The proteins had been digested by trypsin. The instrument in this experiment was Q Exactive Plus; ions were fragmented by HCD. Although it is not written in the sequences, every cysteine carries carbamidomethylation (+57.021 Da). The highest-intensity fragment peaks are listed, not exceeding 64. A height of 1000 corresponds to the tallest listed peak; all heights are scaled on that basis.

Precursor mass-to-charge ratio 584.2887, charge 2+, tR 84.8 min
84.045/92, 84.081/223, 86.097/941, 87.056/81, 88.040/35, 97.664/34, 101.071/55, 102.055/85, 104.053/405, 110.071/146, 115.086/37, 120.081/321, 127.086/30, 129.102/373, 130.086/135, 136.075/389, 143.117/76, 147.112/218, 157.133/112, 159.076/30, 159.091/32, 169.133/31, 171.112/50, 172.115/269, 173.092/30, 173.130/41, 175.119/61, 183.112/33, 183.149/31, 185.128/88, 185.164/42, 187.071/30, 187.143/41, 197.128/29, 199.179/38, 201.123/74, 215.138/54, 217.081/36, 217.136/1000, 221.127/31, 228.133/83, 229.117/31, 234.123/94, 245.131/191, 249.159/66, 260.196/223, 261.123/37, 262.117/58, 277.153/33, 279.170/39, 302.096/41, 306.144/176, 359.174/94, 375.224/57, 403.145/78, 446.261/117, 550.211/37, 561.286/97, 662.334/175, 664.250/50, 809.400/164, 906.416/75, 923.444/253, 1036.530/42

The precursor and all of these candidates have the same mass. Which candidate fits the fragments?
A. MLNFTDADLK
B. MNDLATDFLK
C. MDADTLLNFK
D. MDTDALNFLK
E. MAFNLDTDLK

A = MLNFTDADLK. b and y ions matched in the spectrum: 11 for A, 3 for B, 2 for C, 3 for D and 4 for E.

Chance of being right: 99%
Interpreted peaks:
- a2, 217.14
- imm L/I, 86.10
- imm M, 104.05
- y1-H2O, 129.10
- imm F, 120.08
- y8, 923.44
- imm K-NH3, 84.08
- y2, 260.20
- y1, 147.11
- b2, 245.13
- y6, 662.33
- y7, 809.40
- y1-NH3, 130.09
- y4, 446.26
- y5, 561.29
- NF-CO internal, 234.12
- b3, 359.17
- LN internal, 228.13
- imm N, 87.06
- TDAD internal, 403.15
- y8-NH3, 906.42
- DL-CO internal, 201.12
- NF internal, 262.12
- y3, 375.22
- y9, 1036.53
- DAD internal, 302.10
- TD internal, 217.08
- imm D, 88.04
- DL internal, 229.12
- DA-CO internal, 159.08
- DA internal, 187.07